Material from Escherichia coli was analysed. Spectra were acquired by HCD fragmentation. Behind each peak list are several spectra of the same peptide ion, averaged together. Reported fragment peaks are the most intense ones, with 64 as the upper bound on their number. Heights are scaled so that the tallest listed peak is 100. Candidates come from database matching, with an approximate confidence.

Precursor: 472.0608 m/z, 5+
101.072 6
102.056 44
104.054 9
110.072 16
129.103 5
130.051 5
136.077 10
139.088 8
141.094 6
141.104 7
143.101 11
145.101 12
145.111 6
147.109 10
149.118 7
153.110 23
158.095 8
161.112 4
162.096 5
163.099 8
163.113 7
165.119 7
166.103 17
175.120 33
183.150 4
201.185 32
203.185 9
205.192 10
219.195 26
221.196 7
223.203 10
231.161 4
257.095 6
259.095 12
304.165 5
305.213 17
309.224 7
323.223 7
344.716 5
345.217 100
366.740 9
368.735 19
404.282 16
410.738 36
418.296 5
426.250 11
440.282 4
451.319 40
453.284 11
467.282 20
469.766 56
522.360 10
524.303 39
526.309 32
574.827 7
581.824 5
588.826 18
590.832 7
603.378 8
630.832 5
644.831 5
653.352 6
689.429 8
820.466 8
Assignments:
| m/z | ion |
|---|---|
| 175.12 | y1 |
| 304.17 | y2 |
| 368.74 | y3^2+ |
| 426.25 | y4^2+ |
| 469.77 | y5^2+ |
| 526.31 | y6^2+ |
| 590.83 | y7^2+ |
| 231.16 | b1^2+ |
| 689.43 | b3 |
| 345.22 | b3^2+ |
| 820.47 | b4 |
| 410.74 | b4^2+ |
| 467.28 | b5^2+ |
| 524.30 | b6^2+ |
| 588.83 | b7^2+ |
| 653.35 | b8^2+ |
| 158.10 | y1-NH3 |
| 581.82 | y7-H2O^2+ |
| 644.83 | b8-NH3^2+ |
| 259.10 | internal-EE |
| 102.06 | E immonium |
| 104.05 | M immonium |
| 305.21 | whole tag |
Peptide call: (+304.21)-RLDMLNEELSDK(+304.21)ER
Confidence: very high, 99%
Other contenders: none
PTMs: an iTRAQ 8-plex tag on the N-terminus and an iTRAQ 8-plex tag on K12; Molecular formula: C85[13C]14H170N28[15N]2O33S; Theoretical neutral mass: 2355.2678 Da; Intensity explained: 55%; Residues the ladder does not order: L2-D3